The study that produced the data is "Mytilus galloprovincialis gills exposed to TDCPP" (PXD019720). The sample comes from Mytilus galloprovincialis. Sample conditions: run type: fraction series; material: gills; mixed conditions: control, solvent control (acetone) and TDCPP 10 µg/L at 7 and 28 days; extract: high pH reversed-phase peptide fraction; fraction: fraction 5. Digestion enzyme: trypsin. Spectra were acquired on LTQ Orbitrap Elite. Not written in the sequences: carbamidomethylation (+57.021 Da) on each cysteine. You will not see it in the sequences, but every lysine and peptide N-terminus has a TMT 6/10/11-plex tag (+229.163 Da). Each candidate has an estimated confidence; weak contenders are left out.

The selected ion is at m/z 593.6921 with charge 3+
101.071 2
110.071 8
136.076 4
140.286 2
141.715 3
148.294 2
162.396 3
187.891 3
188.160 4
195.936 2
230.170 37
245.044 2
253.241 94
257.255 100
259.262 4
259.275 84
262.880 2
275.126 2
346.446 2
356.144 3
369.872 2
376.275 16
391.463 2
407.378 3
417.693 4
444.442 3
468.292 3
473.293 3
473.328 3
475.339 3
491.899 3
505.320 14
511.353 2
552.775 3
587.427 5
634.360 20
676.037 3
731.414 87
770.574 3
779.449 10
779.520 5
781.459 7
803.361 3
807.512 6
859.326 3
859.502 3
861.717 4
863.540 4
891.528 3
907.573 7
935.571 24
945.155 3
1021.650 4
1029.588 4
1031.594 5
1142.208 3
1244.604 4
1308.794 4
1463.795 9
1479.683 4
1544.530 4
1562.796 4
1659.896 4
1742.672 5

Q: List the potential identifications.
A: KGYQIPEEK (confidence 99%)

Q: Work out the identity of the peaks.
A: 101.071 imm Q | 136.076 imm Y | 230.170 cleaved tag | 356.144 internal PEE | 376.275 y1 | 468.292 b4(2+) | 505.320 y2 | 587.427 b1 | 634.360 y3 | 731.414 y4 | 779.520 a3 | 807.512 b3 | 907.573 a4 | 935.571 b4

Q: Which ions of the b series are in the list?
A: b1, b3 and b4.

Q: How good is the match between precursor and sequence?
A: The mass error is -0.1 ppm, as the calculated m/z is 593.6922.

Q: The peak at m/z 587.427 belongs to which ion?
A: m/z 587.427 corresponds to b1, i.e. the first residue (K), charge 1+.

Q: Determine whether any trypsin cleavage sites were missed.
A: Number missed: 1, directly after K1.